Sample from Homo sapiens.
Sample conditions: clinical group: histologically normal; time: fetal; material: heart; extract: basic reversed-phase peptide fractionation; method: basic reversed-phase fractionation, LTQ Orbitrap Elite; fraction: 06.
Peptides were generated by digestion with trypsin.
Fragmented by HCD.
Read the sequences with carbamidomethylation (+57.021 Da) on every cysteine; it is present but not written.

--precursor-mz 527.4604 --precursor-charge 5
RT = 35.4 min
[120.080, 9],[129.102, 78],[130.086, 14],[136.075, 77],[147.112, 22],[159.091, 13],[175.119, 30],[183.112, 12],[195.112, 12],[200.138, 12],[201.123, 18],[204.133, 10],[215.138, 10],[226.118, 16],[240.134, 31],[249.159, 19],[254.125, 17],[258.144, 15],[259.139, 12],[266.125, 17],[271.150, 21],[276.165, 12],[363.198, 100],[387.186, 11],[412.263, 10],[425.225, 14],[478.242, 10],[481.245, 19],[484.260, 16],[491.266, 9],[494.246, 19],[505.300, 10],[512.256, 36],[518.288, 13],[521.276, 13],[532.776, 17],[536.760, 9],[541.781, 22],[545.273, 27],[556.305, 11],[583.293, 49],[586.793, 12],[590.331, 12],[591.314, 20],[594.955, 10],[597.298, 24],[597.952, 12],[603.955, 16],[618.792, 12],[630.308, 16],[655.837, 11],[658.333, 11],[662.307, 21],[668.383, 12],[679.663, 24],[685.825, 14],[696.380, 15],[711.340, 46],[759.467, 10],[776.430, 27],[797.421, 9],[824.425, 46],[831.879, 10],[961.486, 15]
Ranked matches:
* NRPGSALEKEVESM(ox)GAHLNAYSTR, 0.99
PTMs: oxidation on M14
Mass error: -0.3 ppm
Protein: Cytochrome b-c1 complex subunit 1, mitochondrial (UQCRC1, P31930)
Species: Homo sapiens
Stretches of unproven order: N1-R2, P3-G4, E8-E10, G15-A16, A20-Y21
Fragment annotation:
175.119 y1
276.165 y2
363.198 y3
597.298 y5
711.340 y6
824.425 y7
961.486 y8
481.245 y8(2+)
545.273 y10(2+)
618.792 y11(2+)
662.307 y12(2+)
271.150 b2
425.225 b4
512.256 b5
583.293 b6
696.380 b7
541.781 b10(2+)
591.314 b11(2+)
655.837 b12(2+)
603.955 b17(3+)
679.663 b19(3+)
259.139 y2-NH3
536.760 y10-NH3(2+)
586.793 y11-CH4SO(2+)
630.308 y12-CH4SO(2+)
831.879 y15-H2O(2+)
254.125 b2-NH3
494.246 b5-H2O
532.776 b10-H2O(2+)
484.260 a5
668.383 a7
240.134 int EK-H2O
258.144 int EK
266.125 int GAH
387.186 int EKE
136.075 Imm-Y